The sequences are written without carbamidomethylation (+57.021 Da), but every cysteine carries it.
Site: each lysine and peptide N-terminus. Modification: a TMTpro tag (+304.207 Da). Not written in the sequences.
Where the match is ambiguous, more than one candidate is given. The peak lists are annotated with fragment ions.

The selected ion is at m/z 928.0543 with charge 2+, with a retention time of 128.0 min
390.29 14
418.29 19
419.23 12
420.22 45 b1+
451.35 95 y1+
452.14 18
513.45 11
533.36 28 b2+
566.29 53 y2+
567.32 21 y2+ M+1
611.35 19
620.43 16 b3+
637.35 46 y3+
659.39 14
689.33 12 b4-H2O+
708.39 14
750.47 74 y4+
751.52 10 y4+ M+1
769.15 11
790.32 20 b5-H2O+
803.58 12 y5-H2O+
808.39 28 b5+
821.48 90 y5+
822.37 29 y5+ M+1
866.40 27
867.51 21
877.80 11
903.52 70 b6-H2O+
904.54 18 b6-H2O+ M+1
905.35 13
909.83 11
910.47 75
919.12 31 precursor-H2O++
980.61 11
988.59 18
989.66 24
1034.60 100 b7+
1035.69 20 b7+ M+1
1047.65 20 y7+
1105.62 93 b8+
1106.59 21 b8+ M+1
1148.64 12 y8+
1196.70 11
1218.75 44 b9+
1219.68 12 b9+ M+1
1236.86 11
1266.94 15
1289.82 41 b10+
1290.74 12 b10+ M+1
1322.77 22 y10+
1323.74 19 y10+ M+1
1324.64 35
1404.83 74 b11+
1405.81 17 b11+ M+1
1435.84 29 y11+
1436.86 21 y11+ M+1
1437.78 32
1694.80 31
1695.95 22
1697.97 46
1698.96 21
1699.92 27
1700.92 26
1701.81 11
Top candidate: DISSTLIALADK
Est. probability: 0.99
Intensity explained: 67%; Precursor neutral mass: 1854.094 Da; Order taken from the database: none

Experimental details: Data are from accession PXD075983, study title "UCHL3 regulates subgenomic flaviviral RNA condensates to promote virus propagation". Sample origin: Homo sapiens. Sample details: strain: HEK293; material: streptavidin pulldown of cell lysate; extract: biotinylated proteins (BASU proximity labelling, streptavidin enrichment); mixed conditions: ZIKV sfRNA-BoxB or control RNA motif, Zika virus or mock infection. Enzyme: trypsin. The spectra come from Q Exactive HF, and fragmentation was by CID. The fragment scans are low resolution (about ±0.5 m/z).